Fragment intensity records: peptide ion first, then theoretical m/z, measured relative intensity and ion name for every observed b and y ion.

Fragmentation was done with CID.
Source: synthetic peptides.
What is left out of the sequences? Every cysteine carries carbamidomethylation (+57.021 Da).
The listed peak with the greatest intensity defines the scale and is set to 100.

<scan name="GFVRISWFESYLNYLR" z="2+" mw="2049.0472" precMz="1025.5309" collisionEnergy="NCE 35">
<MZ>451.266 460.267 529.269 565.309 573.351 602.803 660.383 678.393 695.843 739.359 743.380 800.401 841.457 846.462 881.933 923.486 928.489 938.475 993.531 997.020 1057.531 1122.573 1204.600 1209.605 1372.668 1390.679 1477.711 1485.753 1590.795 1599.795 1746.896 1762.859 1875.943</MZ>
<height>8 16 5 11 8 5 8 19 5 5 8 3 22 14 22 19 86 8 100 38 22 76 51 14 24 38 65 27 41 19 3 11 35</height>
<assignment>"y3" "b4" "y8^2+" "y4" "b5" "y9^2+" "b6" "y5" "y10^2+" "y11^2+" "b12^2+" "b13^2+" "y6" "b7" "b14^2+" "y14^2+" "y7" "b15^2+" "b8" "y15^2+" "y8" "b9" "y9" "b10" "b11" "y10" "y11" "b12" "y12" "b13" "y13" "b14" "b15"</assignment>
</scan>

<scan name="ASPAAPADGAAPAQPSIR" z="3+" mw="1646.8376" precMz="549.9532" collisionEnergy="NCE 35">
<MZ>327.166 384.722 398.203 420.240 472.288 484.270 495.256 541.783 600.346 625.828 661.347 671.383 681.320 696.865 738.342 745.392 768.436 809.379 880.416</MZ>
<height>9 100 23 18 27 9 9 77 9 64 14 5 9 5 5 73 68 14 23</height>
<assignment>"b4" "y7^2+" "b5" "y8^2+" "y4" "y10^2+" "b6" "y11^2+" "y5" "y13^2+" "y14^2+" "y6" "b8" "y15^2+" "b9" "y16^2+" "y7" "b10" "b11"</assignment>
</scan>

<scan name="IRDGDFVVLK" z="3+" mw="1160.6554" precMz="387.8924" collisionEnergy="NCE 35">
<MZ>147.113 180.136 229.670 260.197 270.192 279.138 303.205 352.672 359.265 360.718 402.206 442.241 446.742 451.740 458.334 508.282 524.793 557.268 605.402 704.336 803.405 902.473</MZ>
<height>5 3 14 14 3 12 12 23 100 22 35 2 1 6 37 4 3 15 8 25 4 1</height>
<assignment>"y1" "y3^2+" "y4^2+" "y2" "b2" "b5^2+" "y5^2+" "b6^2+" "y3" "y6^2+" "b7^2+" "b4" "y8^2+" "b8^2+" "y4" "b9^2+" "y9^2+" "b5" "y5" "b6" "b7" "b8"</assignment>
</scan>

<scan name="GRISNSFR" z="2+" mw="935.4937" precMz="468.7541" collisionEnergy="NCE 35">
<MZ>175.119 207.627 214.130 262.135 305.651 308.164 322.187 327.214 362.193 381.698 409.219 414.246 440.243 523.262 528.289 610.294 615.321 723.378 762.389</MZ>
<height>48 5 20 2 7 3 12 5 7 3 22 10 32 25 18 87 43 100 87</height>
<assignment>"y1" "b4^2+" "b2" "y4^2+" "y5^2+" "b6^2+" "y2" "b3" "y6^2+" "b7^2+" "y3" "b4" "y7^2+" "y4" "b5" "y5" "b6" "y6" "b7"</assignment>
</scan>

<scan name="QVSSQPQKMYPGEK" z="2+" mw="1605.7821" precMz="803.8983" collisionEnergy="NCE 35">
<MZ>430.230 530.257 539.273 593.293 646.819 690.335 724.333 730.846 739.869 852.428 1014.504 1077.540 1177.567 1292.630 1379.662</MZ>
<height>79 5 11 21 5 37 16 11 21 11 5 100 53 5 16</height>
<assignment>"y4" "b5" "y9^2+" "y5" "y11^2+" "y12^2+" "y6" "b13^2+" "y13^2+" "y7" "b9" "y9" "b10" "y11" "y12"</assignment>
</scan>